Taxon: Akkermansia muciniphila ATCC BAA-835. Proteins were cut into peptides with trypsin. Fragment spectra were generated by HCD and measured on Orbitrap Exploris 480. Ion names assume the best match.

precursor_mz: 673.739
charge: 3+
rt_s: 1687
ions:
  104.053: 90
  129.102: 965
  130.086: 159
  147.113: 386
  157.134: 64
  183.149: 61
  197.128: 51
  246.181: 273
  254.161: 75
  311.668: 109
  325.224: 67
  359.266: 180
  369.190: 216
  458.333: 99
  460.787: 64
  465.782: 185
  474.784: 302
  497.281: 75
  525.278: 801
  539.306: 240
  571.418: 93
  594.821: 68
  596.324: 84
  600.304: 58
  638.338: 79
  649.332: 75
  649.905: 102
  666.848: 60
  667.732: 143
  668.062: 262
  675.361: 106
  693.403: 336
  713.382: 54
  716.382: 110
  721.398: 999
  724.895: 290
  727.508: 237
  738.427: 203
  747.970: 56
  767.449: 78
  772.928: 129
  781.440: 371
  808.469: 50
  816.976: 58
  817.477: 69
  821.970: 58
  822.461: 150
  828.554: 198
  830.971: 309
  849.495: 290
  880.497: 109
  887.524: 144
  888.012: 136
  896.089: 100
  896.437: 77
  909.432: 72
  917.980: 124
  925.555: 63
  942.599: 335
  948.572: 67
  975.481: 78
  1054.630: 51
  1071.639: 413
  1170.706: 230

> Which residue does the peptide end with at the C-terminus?
K, lysine.

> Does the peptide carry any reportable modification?
No.

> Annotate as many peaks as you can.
[(129.102, "y1-H2O"), (130.086, "y1-NH3"), (147.113, "y1"), (197.128, "VP internal"), (246.181, "y2"), (254.161, "b2"), (311.668, "b6(2+)"), (325.224, "PVK internal"), (359.266, "y3"), (369.190, "b3"), (458.333, "y4"), (465.782, "b9-H2O(2+)"), (474.784, "b9(2+)"), (497.281, "a5"), (525.278, "b5"), (539.306, "b10(2+)"), (571.418, "y5"), (596.324, "b11(2+)"), (638.338, "b12-NH3(2+)"), (649.905, "y12(2+)"), (666.848, "b13-NH3(2+)"), (667.732, "precursor-H2O(3+)"), (668.062, "precursor-NH3(3+)"), (675.361, "b13(2+)"), (693.403, "a7"), (716.382, "b14-NH3(2+)"), (721.398, "b7"), (724.895, "b14(2+)"), (727.508, "y7"), (747.970, "y14(2+)"), (772.928, "b15-NH3(2+)"), (781.440, "b15(2+)"), (821.970, "b16-H2O(2+)"), (822.461, "b16-NH3(2+)"), (828.554, "y8"), (830.971, "b16(2+)"), (849.495, "b8"), (942.599, "y9"), (1071.639, "y10"), (1170.706, "y11")]

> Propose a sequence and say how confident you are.
RPDGVPVKVENTGVLVLVK (very strong, 99%)

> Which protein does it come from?
DUF302 domain-containing protein (Amuc_1196, B2URD6), residues 124 to 142.